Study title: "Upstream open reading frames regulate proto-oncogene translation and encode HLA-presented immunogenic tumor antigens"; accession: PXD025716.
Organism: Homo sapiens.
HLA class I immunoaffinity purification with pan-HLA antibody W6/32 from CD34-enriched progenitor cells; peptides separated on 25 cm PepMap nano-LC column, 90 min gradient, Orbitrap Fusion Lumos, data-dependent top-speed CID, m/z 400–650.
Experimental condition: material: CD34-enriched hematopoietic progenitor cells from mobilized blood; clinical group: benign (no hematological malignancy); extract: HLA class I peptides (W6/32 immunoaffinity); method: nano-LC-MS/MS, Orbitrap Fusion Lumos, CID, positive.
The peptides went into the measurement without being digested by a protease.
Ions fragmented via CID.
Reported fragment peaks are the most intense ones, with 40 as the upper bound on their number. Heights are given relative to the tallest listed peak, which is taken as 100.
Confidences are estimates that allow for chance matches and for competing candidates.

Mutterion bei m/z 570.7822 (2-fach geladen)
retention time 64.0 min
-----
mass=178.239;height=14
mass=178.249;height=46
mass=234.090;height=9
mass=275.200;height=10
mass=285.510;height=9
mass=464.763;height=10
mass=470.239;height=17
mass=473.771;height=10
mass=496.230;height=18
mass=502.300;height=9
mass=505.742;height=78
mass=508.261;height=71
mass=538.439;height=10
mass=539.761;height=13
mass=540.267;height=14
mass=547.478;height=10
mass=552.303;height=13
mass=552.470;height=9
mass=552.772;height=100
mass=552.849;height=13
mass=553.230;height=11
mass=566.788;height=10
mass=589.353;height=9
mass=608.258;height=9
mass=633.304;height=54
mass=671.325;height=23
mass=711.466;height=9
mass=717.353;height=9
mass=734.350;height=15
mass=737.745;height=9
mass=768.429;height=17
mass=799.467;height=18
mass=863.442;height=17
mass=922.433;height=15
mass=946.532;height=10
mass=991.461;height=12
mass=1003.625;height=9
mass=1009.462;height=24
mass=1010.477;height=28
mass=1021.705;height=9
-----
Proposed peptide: SPVWYTSTSL
Confidence in the match: 99%
Mods: none | Chemical formula: C53H77N11O17 | Monoisotopic mass: 1139.5499 Da | Explained intensity: 29% | Cleavages seen: 5 of 9 | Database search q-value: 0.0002
Ion assignments:
-----
mass=178.239;height=14 unassigned
mass=178.249;height=46 unassigned
mass=234.090;height=9 unassigned
mass=275.200;height=10 unassigned
mass=285.510;height=9 unassigned
mass=464.763;height=10 unassigned
mass=470.239;height=17 b4+
mass=473.771;height=10 unassigned
mass=496.230;height=18 unassigned
mass=502.300;height=9 unassigned
mass=505.742;height=78 unassigned
mass=508.261;height=71 y5+
mass=538.439;height=10 unassigned
mass=539.761;height=13 unassigned
mass=540.267;height=14 unassigned
mass=547.478;height=10 unassigned
mass=552.303;height=13 unassigned
mass=552.470;height=9 unassigned
mass=552.772;height=100 unassigned
mass=552.849;height=13 unassigned
mass=553.230;height=11 unassigned
mass=566.788;height=10 unassigned
mass=589.353;height=9 unassigned
mass=608.258;height=9 unassigned
mass=633.304;height=54 b5+
mass=671.325;height=23 y6+
mass=711.466;height=9 unassigned
mass=717.353;height=9 unassigned
mass=734.350;height=15 b6+
mass=737.745;height=9 unassigned
mass=768.429;height=17 unassigned
mass=799.467;height=18 unassigned
mass=863.442;height=17 unassigned
mass=922.433;height=15 b8+
mass=946.532;height=10 unassigned
mass=991.461;height=12 b9-H2O+
mass=1003.625;height=9 unassigned
mass=1009.462;height=24 b9+
mass=1010.477;height=28 unassigned
mass=1021.705;height=9 unassigned
-----